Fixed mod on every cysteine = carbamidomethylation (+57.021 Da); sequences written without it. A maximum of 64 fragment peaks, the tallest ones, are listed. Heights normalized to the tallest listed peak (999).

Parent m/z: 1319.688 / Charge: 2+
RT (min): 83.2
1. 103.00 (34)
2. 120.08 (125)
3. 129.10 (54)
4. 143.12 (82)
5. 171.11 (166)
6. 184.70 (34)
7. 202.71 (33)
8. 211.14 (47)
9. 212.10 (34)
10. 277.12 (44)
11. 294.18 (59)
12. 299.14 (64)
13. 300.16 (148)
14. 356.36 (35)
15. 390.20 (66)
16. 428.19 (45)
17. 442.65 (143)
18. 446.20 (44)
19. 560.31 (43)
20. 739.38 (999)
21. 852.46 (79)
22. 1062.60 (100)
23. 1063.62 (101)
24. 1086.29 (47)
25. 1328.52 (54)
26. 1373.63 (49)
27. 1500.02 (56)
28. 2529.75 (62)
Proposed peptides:
- GIEFLVDSPTNQQFPIIPNSFFK [strong, 90%]
Modified residues: none | Formula: C125H184N28O35 | Protein match: Aminotransferase class V-fold PLP-dependent enzyme (FUT82_07715, A0A0B7GV82) | Observed mass: 2637.361 Da
Peak identities:
120.08	immonium F
129.10	y1-H2O
143.12	a2
171.11	b2
211.14	int. PI
212.10	int. PN
277.12	int. EF
294.18	y2
299.14	int. PNS
300.16	b3
390.20	int. IEF
446.20	int. PNSF
560.31	b5
739.38	y6
852.46	y7
1062.60	y9

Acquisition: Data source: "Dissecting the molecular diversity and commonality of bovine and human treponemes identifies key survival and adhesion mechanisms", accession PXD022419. Recorded for this sample: material: cell pellet. The digesting enzyme was trypsin. These spectra were measured on Q Exactive.